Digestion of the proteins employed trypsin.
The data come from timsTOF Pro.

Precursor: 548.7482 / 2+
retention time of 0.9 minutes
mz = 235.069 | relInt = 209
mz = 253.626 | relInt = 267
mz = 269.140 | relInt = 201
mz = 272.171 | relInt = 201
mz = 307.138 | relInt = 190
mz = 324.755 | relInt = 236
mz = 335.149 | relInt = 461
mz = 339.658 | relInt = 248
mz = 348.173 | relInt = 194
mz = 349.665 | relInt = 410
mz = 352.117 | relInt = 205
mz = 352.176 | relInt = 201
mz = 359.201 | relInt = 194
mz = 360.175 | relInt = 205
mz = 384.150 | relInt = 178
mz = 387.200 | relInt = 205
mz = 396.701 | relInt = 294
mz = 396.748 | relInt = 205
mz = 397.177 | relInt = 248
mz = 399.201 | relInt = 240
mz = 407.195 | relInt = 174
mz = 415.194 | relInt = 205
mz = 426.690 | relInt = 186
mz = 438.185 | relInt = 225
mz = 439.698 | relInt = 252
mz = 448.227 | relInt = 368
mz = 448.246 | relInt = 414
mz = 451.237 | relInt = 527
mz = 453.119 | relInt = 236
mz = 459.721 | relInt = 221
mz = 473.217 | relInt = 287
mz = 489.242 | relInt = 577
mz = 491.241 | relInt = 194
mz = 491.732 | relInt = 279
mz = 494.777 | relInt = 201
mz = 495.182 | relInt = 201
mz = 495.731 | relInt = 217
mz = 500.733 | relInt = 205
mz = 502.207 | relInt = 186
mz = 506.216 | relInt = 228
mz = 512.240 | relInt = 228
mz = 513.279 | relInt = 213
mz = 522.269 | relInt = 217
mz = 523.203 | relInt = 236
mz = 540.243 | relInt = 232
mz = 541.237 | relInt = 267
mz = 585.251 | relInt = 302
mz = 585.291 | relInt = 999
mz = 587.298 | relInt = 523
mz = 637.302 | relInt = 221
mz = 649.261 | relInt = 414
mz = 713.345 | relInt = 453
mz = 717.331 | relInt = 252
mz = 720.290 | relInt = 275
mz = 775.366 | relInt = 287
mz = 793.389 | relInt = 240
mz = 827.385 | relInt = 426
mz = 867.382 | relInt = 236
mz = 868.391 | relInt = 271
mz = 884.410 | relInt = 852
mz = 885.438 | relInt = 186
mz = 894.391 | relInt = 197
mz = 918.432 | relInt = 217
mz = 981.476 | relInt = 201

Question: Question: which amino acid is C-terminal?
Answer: Arginine, R.

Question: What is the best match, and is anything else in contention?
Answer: DPGNQHLC(+57.02)R
ID confidence: almost certain, 99%
Next best: -

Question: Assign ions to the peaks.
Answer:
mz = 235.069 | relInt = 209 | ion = ?
mz = 253.626 | relInt = 267 | ion = ?
mz = 269.140 | relInt = 201 | ion = ?
mz = 272.171 | relInt = 201 | ion = ?
mz = 307.138 | relInt = 190 | ion = ?
mz = 324.755 | relInt = 236 | ion = ?
mz = 335.149 | relInt = 461 | ion = y2
mz = 339.658 | relInt = 248 | ion = ?
mz = 348.173 | relInt = 194 | ion = ?
mz = 349.665 | relInt = 410 | ion = ?
mz = 352.117 | relInt = 205 | ion = ?
mz = 352.176 | relInt = 201 | ion = ?
mz = 359.201 | relInt = 194 | ion = ?
mz = 360.175 | relInt = 205 | ion = ?
mz = 384.150 | relInt = 178 | ion = b4
mz = 387.200 | relInt = 205 | ion = ?
mz = 396.701 | relInt = 294 | ion = ?
mz = 396.748 | relInt = 205 | ion = ?
mz = 397.177 | relInt = 248 | ion = ?
mz = 399.201 | relInt = 240 | ion = ?
mz = 407.195 | relInt = 174 | ion = ?
mz = 415.194 | relInt = 205 | ion = ?
mz = 426.690 | relInt = 186 | ion = ?
mz = 438.185 | relInt = 225 | ion = ?
mz = 439.698 | relInt = 252 | ion = ?
mz = 448.227 | relInt = 368 | ion = y3
mz = 448.246 | relInt = 414 | ion = ?
mz = 451.237 | relInt = 527 | ion = ?
mz = 453.119 | relInt = 236 | ion = ?
mz = 459.721 | relInt = 221 | ion = ?
mz = 473.217 | relInt = 287 | ion = ?
mz = 489.242 | relInt = 577 | ion = ?
mz = 491.241 | relInt = 194 | ion = y8^2
mz = 491.732 | relInt = 279 | ion = ?
mz = 494.777 | relInt = 201 | ion = ?
mz = 495.182 | relInt = 201 | ion = b5-NH3
mz = 495.731 | relInt = 217 | ion = ?
mz = 500.733 | relInt = 205 | ion = ?
mz = 502.207 | relInt = 186 | ion = ?
mz = 506.216 | relInt = 228 | ion = ?
mz = 512.240 | relInt = 228 | ion = ?
mz = 513.279 | relInt = 213 | ion = ?
mz = 522.269 | relInt = 217 | ion = ?
mz = 523.203 | relInt = 236 | ion = ?
mz = 540.243 | relInt = 232 | ion = prec-NH3^2
mz = 541.237 | relInt = 267 | ion = ?
mz = 585.251 | relInt = 302 | ion = ?
mz = 585.291 | relInt = 999 | ion = y4
mz = 587.298 | relInt = 523 | ion = ?
mz = 637.302 | relInt = 221 | ion = ?
mz = 649.261 | relInt = 414 | ion = b6
mz = 713.345 | relInt = 453 | ion = y5
mz = 717.331 | relInt = 252 | ion = ?
mz = 720.290 | relInt = 275 | ion = ?
mz = 775.366 | relInt = 287 | ion = ?
mz = 793.389 | relInt = 240 | ion = ?
mz = 827.385 | relInt = 426 | ion = y6
mz = 867.382 | relInt = 236 | ion = y7-NH3
mz = 868.391 | relInt = 271 | ion = ?
mz = 884.410 | relInt = 852 | ion = y7
mz = 885.438 | relInt = 186 | ion = ?
mz = 894.391 | relInt = 197 | ion = ?
mz = 918.432 | relInt = 217 | ion = ?
mz = 981.476 | relInt = 201 | ion = y8

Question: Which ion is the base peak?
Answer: m/z 585.291, ion y4, the last 4 residues (HLCR), charge 1+.

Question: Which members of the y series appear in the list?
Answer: y2, y3, y4, y5, y6, y7 and y8.